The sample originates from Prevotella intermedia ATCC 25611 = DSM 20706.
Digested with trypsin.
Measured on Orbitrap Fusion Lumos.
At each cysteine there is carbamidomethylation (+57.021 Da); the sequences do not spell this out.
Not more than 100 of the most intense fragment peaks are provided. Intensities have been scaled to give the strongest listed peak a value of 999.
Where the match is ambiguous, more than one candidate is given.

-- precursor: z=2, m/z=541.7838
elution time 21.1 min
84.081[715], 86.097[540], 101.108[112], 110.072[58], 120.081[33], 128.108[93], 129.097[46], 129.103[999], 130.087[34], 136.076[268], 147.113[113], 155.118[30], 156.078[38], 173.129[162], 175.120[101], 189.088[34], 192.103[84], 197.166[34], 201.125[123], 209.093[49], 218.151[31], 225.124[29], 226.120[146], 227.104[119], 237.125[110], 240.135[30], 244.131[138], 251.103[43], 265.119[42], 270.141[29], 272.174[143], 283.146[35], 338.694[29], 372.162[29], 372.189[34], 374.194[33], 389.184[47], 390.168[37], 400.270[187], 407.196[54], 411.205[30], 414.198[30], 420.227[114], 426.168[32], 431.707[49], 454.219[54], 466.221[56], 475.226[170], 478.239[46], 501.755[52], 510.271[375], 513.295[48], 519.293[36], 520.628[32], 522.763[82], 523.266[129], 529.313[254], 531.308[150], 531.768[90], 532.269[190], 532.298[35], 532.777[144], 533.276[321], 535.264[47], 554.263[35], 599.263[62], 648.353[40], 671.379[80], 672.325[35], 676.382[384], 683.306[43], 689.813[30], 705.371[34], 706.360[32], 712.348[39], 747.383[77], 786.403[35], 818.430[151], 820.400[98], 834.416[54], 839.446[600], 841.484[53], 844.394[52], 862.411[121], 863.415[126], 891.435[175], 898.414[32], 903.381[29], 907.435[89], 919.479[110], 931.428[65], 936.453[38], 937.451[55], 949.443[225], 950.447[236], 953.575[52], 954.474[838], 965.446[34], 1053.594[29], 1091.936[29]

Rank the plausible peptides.
KDYFEKPR
Assignment confidence: very high

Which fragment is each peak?
mz,ion
175.120,y1
272.174,y2
400.270,y3
529.313,y4
676.382,y5
338.694,y5^2
839.446,y6
420.227,y6^2
954.474,y7
244.131,b2
407.196,b3
554.263,b4
683.306,b5
937.451,y7-17
226.120,b2-18
227.104,b2-17
389.184,b3-18
390.168,b3-17
891.435,b7-17
101.108,a1
533.276,precursor-17^2
426.168,DYF internal
84.081,K-17 immonium
120.081,F immonium
136.076,Y immonium
Another precursor seems to contribute: KGGELGYM[Oxidation]GR [z=2] - b4 372.189, y5 599.263, y6 712.348, y8 898.414